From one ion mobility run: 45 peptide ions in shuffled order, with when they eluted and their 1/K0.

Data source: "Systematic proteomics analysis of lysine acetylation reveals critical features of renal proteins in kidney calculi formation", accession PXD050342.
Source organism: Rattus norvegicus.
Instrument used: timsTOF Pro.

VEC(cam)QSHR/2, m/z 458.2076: 3.9 min, 1/K0 0.797
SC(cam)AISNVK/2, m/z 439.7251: 10.8 min, 1/K0 0.824
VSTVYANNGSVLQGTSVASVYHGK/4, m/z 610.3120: 52.1 min, 1/K0 0.905
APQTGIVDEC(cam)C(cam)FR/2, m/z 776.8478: 36.3 min, 1/K0 1.070
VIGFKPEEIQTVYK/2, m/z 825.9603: 50.6 min, 1/K0 1.116
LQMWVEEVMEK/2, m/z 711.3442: 71.2 min, 1/K0 1.025
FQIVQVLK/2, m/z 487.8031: 58.4 min, 1/K0 0.852
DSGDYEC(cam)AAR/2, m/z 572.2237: 9.2 min, 1/K0 0.871
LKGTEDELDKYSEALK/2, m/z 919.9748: 35.8 min, 1/K0 1.142
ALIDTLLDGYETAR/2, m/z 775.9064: 78.5 min, 1/K0 1.072
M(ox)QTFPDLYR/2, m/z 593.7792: 44.2 min, 1/K0 0.923
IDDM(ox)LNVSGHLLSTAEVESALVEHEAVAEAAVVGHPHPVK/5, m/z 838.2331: 79.1 min, 1/K0 1.113
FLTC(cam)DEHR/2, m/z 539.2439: 10.9 min, 1/K0 0.904
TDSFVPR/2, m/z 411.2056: 20.1 min, 1/K0 0.764
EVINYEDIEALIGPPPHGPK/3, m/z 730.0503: 78.4 min, 1/K0 0.980
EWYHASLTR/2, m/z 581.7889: 27.0 min, 1/K0 0.930
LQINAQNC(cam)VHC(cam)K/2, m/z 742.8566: 15.6 min, 1/K0 1.075
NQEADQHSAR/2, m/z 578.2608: 4.1 min, 1/K0 0.893
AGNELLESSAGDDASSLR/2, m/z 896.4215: 38.1 min, 1/K0 1.118
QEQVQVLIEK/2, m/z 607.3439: 35.3 min, 1/K0 0.973
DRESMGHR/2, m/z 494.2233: 4.5 min, 1/K0 0.823
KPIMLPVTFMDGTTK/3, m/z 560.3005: 65.8 min, 1/K0 0.810
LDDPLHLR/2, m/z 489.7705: 36.5 min, 1/K0 0.877
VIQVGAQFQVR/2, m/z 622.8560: 46.7 min, 1/K0 0.982
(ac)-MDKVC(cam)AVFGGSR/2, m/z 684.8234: 58.4 min, 1/K0 0.997
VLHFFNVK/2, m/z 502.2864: 43.0 min, 1/K0 0.887
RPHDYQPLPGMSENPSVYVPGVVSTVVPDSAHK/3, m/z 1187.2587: 67.9 min, 1/K0 1.192
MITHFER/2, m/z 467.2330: 14.2 min, 1/K0 0.878
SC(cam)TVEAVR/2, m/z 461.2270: 10.1 min, 1/K0 0.811
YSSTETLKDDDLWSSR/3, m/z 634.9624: 39.9 min, 1/K0 0.891
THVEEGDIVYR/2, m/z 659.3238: 18.8 min, 1/K0 0.977
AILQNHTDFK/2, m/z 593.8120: 19.4 min, 1/K0 0.935
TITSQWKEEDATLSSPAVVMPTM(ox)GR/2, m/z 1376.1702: 57.7 min, 1/K0 1.359
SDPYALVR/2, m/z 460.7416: 31.0 min, 1/K0 0.831
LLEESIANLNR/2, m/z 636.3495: 45.7 min, 1/K0 0.956
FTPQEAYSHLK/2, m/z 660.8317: 31.4 min, 1/K0 1.026
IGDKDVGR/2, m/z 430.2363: 7.5 min, 1/K0 0.836
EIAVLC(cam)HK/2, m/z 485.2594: 18.5 min, 1/K0 0.862
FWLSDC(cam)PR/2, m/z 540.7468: 46.8 min, 1/K0 0.889
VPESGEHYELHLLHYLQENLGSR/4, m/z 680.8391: 69.0 min, 1/K0 0.927
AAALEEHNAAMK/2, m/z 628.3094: 9.6 min, 1/K0 0.972
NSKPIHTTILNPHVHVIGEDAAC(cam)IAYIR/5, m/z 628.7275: 51.2 min, 1/K0 0.968
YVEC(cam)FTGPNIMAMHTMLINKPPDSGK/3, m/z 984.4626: 68.5 min, 1/K0 1.149
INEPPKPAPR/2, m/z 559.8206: 8.8 min, 1/K0 0.890
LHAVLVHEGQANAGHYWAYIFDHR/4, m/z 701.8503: 56.9 min, 1/K0 0.963